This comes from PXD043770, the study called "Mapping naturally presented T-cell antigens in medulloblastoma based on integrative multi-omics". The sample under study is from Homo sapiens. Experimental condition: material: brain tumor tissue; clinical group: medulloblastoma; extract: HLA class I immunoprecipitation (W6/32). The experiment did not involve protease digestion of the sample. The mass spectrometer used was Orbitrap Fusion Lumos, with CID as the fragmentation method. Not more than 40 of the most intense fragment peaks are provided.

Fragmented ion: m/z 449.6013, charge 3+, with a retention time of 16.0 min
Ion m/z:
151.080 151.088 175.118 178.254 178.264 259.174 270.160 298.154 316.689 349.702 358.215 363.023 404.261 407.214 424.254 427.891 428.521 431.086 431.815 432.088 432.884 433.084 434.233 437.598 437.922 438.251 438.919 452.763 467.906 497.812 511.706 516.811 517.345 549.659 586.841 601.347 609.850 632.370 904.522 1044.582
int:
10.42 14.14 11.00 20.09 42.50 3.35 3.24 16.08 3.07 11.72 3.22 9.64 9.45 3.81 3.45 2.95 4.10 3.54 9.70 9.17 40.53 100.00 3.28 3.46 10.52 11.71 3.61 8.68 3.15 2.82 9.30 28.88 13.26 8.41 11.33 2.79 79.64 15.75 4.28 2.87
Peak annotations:
y1 175.12
y4^2 259.17
b2-NH3 298.15
y5^2 316.69
b6-NH3^2 349.70
b6^2 358.22
y3 404.26
b7-NH3^2 407.21
y8^2 452.76
y9^2 516.81
y4 517.35
b10^2 586.84
y10^2 609.85
y5 632.37
y8 904.52
b9 1044.58
Candidate sequences:
1) KWKSGKDLTKR, probability 99%
Mods: none
Formula: C60H103N19O16
Calculated monoisotopic mass: 1345.7830 Da
Mass error: -0.7 ppm
Source protein: Protein SET (SET, Q01105)
Neutral mass: 1345.782 Da
Order not fixed by the main ion series: S4-K6